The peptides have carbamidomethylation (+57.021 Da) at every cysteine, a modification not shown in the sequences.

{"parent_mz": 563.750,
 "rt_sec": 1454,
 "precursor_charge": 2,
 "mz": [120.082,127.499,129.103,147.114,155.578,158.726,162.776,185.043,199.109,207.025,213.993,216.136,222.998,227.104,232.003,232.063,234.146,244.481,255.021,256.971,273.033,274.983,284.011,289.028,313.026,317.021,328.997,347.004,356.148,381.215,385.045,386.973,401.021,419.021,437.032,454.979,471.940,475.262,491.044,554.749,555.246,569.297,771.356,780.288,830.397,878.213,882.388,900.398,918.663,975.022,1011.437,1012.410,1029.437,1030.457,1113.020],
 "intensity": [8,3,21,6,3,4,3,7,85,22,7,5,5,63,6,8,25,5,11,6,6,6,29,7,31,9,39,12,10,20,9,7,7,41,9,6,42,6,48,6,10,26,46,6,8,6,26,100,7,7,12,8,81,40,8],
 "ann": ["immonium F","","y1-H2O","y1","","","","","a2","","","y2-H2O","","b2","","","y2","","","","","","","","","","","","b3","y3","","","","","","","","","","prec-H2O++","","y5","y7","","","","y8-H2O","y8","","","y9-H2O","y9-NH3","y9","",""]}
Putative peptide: PEESDSTFSK, 0.90
PTMs: none
Explained intensity: 53%
Bond coverage: 7 of 9
Protein match: G2 and S phase-expressed protein 1 (GTSE1, Q9NYZ3)
Taxon: Homo sapiens
Measured neutral mass: 1125.485 Da

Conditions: Sample organism: Homo sapiens. Precursors were fragmented using HCD.